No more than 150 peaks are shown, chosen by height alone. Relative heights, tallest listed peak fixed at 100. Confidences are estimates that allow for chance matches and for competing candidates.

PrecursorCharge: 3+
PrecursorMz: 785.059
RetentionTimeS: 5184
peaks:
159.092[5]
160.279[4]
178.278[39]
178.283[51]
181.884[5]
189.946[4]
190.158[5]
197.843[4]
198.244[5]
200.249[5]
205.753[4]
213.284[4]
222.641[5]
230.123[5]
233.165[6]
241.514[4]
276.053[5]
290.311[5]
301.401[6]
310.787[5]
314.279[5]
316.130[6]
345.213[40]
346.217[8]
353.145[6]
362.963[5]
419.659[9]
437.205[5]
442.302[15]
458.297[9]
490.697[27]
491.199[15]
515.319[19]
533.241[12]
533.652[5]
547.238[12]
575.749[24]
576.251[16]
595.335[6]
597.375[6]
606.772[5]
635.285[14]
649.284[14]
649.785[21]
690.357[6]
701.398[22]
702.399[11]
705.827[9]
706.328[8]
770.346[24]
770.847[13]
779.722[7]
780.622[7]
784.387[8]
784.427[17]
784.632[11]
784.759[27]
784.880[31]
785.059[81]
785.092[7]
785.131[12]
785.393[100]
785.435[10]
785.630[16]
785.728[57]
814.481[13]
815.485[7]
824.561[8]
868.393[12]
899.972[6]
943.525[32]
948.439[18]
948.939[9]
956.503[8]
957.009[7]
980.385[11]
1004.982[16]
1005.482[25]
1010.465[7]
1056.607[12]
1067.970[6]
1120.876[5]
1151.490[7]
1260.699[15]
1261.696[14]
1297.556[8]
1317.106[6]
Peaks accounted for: 159.09 -> Imm-W; 345.21 -> y3; 346.22 -> y3+i; 419.66 -> b7^2; 458.30 -> y4; 490.70 -> b9^2; 491.20 -> b9^2+i; 515.32 -> y5; 547.24 -> b10^2; 575.75 -> b11^2; 576.25 -> b11^2+i; 649.28 -> b12^2; 649.79 -> b12^2+i; 701.40 -> y6; 702.40 -> y6+i; 705.83 -> b13^2; 706.33 -> b13^2+i; 770.35 -> b14^2; 770.85 -> b14^2+i; 785.06 -> precursor^3; 785.39 -> precursor^3+i; 785.73 -> precursor^3+2i; 814.48 -> y7; 815.49 -> y7+i; 943.53 -> y8; 948.44 -> b17^2; 948.94 -> b17^2+i; 980.39 -> b9; 1004.98 -> b18^2; 1005.48 -> b18^2+i; 1056.61 -> y9; 1260.70 -> y11; 1261.70 -> y11+i; 1297.56 -> b12
Candidates, best first:
1. DDAFDHHAAIGFIELWGLPTK, 99%
Elemental formula: C110H157N27O31
Monoisotopic mass: 2352.1539 Da
Explained intensity: 59%
Bonds covered: 11 of 20
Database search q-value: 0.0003
Protein match: Argininosuccinate synthase (argG, O34347)
Protein positions: 370-390
Neutral mass: 2352.155 Da
Order not shown by the fragments: D1-H7, P19-K21

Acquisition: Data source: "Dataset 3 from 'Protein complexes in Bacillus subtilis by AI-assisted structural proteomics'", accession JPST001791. Source species: Bacillus subtilis subsp. subtilis str. 168. Recorded for this sample: strain: 168; material: cells, soluble proteome; treatment: in-cell crosslinking with DSSO; extract: crosslinked peptides enriched by cation exchange and size exclusion chromatography. Enzyme used for proteolysis: trypsin. The spectra were recorded on Orbitrap Fusion Lumos.